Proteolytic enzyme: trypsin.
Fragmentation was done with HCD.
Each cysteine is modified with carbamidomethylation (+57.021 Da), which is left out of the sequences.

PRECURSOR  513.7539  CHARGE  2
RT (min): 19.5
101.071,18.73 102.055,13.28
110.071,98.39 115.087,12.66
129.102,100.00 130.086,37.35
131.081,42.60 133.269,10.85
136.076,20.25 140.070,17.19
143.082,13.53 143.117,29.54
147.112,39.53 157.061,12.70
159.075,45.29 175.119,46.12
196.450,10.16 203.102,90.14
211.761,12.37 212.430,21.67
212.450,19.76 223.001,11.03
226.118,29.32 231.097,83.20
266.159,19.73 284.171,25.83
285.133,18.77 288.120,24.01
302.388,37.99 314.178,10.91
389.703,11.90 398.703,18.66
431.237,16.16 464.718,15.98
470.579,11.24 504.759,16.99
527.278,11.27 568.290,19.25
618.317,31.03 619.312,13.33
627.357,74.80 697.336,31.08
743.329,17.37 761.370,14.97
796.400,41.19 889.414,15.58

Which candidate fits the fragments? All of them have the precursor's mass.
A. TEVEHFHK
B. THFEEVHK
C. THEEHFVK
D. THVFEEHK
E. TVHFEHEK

Option A, TEVEHFHK. b and y ions matched: 9 for A, 3 for B, 1 for C, 3 for D and 1 for E.

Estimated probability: 0.99
Peak annotations:
129.102,y1-H2O
110.071,Imm-H
203.102,a2
231.097,b2
796.400,y6
147.112,y1
130.086,y1-NH3
697.336,y5
284.171,y2
266.159,y2-H2O
568.290,y4
285.133,int. HF
398.703,y6(2+)
743.329,b6
504.759,parent-H2O(2+)
431.237,y3
102.055,Imm-E
389.703,y6-H2O(2+)